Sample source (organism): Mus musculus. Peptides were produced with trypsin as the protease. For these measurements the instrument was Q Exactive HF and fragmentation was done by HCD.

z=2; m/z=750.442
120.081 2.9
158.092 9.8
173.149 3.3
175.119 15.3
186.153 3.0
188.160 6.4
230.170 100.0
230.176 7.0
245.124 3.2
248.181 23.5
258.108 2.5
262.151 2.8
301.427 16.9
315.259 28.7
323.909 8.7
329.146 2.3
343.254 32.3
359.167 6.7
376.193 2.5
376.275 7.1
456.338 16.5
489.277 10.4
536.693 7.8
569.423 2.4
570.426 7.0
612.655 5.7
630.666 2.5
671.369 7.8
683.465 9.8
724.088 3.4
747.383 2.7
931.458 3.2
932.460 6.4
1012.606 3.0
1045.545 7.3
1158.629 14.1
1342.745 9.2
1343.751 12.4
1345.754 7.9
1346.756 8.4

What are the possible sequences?
(+229.16)-ILLNAGAEINSR 99%

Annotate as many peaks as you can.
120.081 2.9 unassigned
158.092 9.8 y1-NH3
173.149 3.3 unassigned
175.119 15.3 y1
186.153 3.0 unassigned
188.160 6.4 unassigned
230.170 100.0 cleaved tag
230.176 7.0 unassigned
245.124 3.2 y2-NH3
248.181 23.5 unassigned
258.108 2.5 int. GAE
262.151 2.8 y2
301.427 16.9 unassigned
315.259 28.7 a1
323.909 8.7 unassigned
329.146 2.3 int. AGAE
343.254 32.3 b1
359.167 6.7 y3-NH3
376.193 2.5 y3
376.275 7.1 unassigned
456.338 16.5 b2
489.277 10.4 y4
536.693 7.8 unassigned
569.423 2.4 b3
570.426 7.0 unassigned
612.655 5.7 unassigned
630.666 2.5 unassigned
671.369 7.8 unassigned
683.465 9.8 b4
724.088 3.4 unassigned
747.383 2.7 unassigned
931.458 3.2 y9
932.460 6.4 unassigned
1012.606 3.0 unassigned
1045.545 7.3 unassigned
1158.629 14.1 unassigned
1342.745 9.2 unassigned
1343.751 12.4 unassigned
1345.754 7.9 unassigned
1346.756 8.4 unassigned

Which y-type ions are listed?
y1, y2, y3, y4 and y9.

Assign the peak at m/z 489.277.
m/z 489.277 = y4; the last 4 residues (INSR), charge 1+.